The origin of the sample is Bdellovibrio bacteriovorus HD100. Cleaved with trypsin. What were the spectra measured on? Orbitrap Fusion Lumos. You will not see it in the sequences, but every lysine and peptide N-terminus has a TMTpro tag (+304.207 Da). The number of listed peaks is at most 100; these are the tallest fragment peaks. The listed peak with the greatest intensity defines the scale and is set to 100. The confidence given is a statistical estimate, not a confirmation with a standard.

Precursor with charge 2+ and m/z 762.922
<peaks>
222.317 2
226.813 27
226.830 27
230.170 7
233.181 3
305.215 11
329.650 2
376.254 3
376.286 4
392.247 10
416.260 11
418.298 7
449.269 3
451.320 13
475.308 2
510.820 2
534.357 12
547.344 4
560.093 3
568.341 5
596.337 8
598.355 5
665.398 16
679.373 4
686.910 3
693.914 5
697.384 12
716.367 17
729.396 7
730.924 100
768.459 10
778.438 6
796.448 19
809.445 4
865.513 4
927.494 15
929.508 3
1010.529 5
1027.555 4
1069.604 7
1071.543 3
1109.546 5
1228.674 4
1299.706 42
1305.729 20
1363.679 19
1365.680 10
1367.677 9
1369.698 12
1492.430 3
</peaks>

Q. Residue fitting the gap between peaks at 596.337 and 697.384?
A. Spacing 101.047 -> threonine (T), residue mass 101.048.

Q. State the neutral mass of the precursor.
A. 1523.829 Da = 2 × (m/z − 1.00728).

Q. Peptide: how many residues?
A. Peptide length = 8 residues.

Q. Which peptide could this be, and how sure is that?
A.
#1 SGFTVMM[+15.9949]K (confidence 99%)

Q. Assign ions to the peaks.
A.
305.215  intact tag
392.247  b1
449.269  b2
451.320  y1
534.357  y2-CH4SO
568.341  a3
596.337  b3
598.355  y2
665.398  y3-CH4SO
679.373  b4-H2O
697.384  b4
729.396  y3
730.924  parent-CH4SO++
768.459  a5
778.438  b5-H2O
796.448  b5
865.513  y5-CH4SO
927.494  b6
929.508  y5
1010.529  b7-CH4SO
1069.604  y7-CH4SO